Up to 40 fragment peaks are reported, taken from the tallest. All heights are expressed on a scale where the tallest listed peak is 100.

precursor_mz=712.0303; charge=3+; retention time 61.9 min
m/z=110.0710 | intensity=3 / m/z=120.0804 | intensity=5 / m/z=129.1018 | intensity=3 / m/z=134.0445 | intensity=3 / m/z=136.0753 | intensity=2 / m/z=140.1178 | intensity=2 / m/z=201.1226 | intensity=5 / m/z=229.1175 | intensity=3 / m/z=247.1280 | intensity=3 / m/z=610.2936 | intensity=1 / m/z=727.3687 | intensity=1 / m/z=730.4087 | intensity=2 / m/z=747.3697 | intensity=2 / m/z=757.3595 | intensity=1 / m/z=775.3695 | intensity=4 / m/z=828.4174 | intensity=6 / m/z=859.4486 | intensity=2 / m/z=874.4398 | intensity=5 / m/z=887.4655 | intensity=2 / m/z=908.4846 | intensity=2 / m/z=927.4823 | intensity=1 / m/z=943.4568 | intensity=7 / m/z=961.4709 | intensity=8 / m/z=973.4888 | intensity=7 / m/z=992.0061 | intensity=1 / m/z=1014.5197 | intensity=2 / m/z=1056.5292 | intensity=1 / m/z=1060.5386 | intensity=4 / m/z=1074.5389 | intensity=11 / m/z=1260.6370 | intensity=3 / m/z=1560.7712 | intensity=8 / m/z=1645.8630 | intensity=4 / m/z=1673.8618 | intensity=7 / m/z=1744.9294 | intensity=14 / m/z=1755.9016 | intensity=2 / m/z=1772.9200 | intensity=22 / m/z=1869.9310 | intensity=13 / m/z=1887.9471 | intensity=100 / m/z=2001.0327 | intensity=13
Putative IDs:
  ENDRIFVSVTNERLVDLD, firm
Formula: C91H148N26O33
Monoisotopic mass: 2133.0702 Da
Matched intensity: 91%
Backbone bonds with an ion: 12 of 17
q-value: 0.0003
Neutral mass: 2133.069 Da
Residues whose order the peaks leave open: E1-F6
Identified fragments:
m/z=110.0710 | intensity=3 | ion=n/a / m/z=120.0804 | intensity=5 | ion=immonium F / m/z=129.1018 | intensity=3 | ion=n/a / m/z=134.0445 | intensity=3 | ion=y1 / m/z=136.0753 | intensity=2 | ion=n/a / m/z=140.1178 | intensity=2 | ion=n/a / m/z=201.1226 | intensity=5 | ion=internal VT / m/z=229.1175 | intensity=3 | ion=y2-18 / m/z=247.1280 | intensity=3 | ion=y2 / m/z=610.2936 | intensity=1 | ion=b5-18 / m/z=727.3687 | intensity=1 | ion=n/a / m/z=730.4087 | intensity=2 | ion=y6 / m/z=747.3697 | intensity=2 | ion=n/a / m/z=757.3595 | intensity=1 | ion=b6-18 / m/z=775.3695 | intensity=4 | ion=b6 / m/z=828.4174 | intensity=6 | ion=n/a / m/z=859.4486 | intensity=2 | ion=y7 / m/z=874.4398 | intensity=5 | ion=b7 / m/z=887.4655 | intensity=2 | ion=n/a / m/z=908.4846 | intensity=2 | ion=n/a / m/z=927.4823 | intensity=1 | ion=n/a / m/z=943.4568 | intensity=7 | ion=b8-18 / m/z=961.4709 | intensity=8 | ion=b8 / m/z=973.4888 | intensity=7 | ion=y8 / m/z=992.0061 | intensity=1 | ion=b17-18^2 / m/z=1014.5197 | intensity=2 | ion=n/a / m/z=1056.5292 | intensity=1 | ion=y9-18 / m/z=1060.5386 | intensity=4 | ion=b9 / m/z=1074.5389 | intensity=11 | ion=y9 / m/z=1260.6370 | intensity=3 | ion=y11 / m/z=1560.7712 | intensity=8 | ion=b13 / m/z=1645.8630 | intensity=4 | ion=a14 / m/z=1673.8618 | intensity=7 | ion=b14 / m/z=1744.9294 | intensity=14 | ion=a15 / m/z=1755.9016 | intensity=2 | ion=b15-17 / m/z=1772.9200 | intensity=22 | ion=b15 / m/z=1869.9310 | intensity=13 | ion=b16-18 / m/z=1887.9471 | intensity=100 | ion=b16 / m/z=2001.0327 | intensity=13 | ion=b17

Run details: The sample was sourced from Bos taurus. Digestion enzyme: none used.